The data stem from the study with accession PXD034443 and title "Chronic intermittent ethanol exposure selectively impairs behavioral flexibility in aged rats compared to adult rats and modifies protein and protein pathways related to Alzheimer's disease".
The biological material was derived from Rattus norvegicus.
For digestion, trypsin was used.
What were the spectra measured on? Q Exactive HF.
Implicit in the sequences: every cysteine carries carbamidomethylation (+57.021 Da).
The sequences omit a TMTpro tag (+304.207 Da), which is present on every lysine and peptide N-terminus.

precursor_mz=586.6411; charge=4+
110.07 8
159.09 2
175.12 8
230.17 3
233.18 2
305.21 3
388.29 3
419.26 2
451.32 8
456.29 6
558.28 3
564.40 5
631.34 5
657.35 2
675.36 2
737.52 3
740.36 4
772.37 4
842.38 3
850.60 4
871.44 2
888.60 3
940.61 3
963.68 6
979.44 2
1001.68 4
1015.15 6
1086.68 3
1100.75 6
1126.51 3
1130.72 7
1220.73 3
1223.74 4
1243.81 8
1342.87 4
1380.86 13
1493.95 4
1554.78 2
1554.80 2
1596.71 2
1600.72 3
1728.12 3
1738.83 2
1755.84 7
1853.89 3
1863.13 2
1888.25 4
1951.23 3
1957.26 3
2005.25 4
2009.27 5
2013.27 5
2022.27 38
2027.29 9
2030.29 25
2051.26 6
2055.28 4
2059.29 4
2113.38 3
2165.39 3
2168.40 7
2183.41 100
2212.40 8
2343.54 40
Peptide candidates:
* KLIHLEIKPAIR: firm
Theoretical neutral mass: 2342.5347 Da
Intensity explained: 29%
Protein match: Dual specificity mitogen-activated protein kinase kinase 1 (Map2k1, Q01986)
Position in protein: 97-108
Organism: Rattus norvegicus
Precursor neutral mass: 2342.535 Da
Stretches of unproven order: P9-I11
What each peak is:
110.07 8 imm. H
159.09 2 n/a
175.12 8 y1
230.17 3 n/a
233.18 2 n/a
305.21 3 cleaved tag
388.29 3 n/a
419.26 2 n/a
451.32 8 n/a
456.29 6 y4
558.28 3 n/a
564.40 5 n/a
631.34 5 n/a
657.35 2 n/a
675.36 2 n/a
737.52 3 b1
740.36 4 n/a
772.37 4 n/a
842.38 3 n/a
850.60 4 b2
871.44 2 n/a
888.60 3 y5
940.61 3 n/a
963.68 6 b3
979.44 2 n/a
1001.68 4 y6
1015.15 6 n/a
1086.68 3 n/a
1100.75 6 b4
1126.51 3 n/a
1130.72 7 y7
1220.73 3 n/a
1223.74 4 n/a
1243.81 8 y8
1342.87 4 b6
1380.86 13 y9
1493.95 4 y10
1554.78 2 n/a
1554.80 2 n/a
1596.71 2 n/a
1600.72 3 n/a
1728.12 3 n/a
1738.83 2 n/a
1755.84 7 n/a
1853.89 3 n/a
1863.13 2 n/a
1888.25 4 b8
1951.23 3 n/a
1957.26 3 n/a
2005.25 4 n/a
2009.27 5 n/a
2013.27 5 n/a
2022.27 38 n/a
2027.29 9 n/a
2030.29 25 n/a
2051.26 6 n/a
2055.28 4 n/a
2059.29 4 n/a
2113.38 3 n/a
2165.39 3 n/a
2168.40 7 n/a
2183.41 100 n/a
2212.40 8 n/a
2343.54 40 parent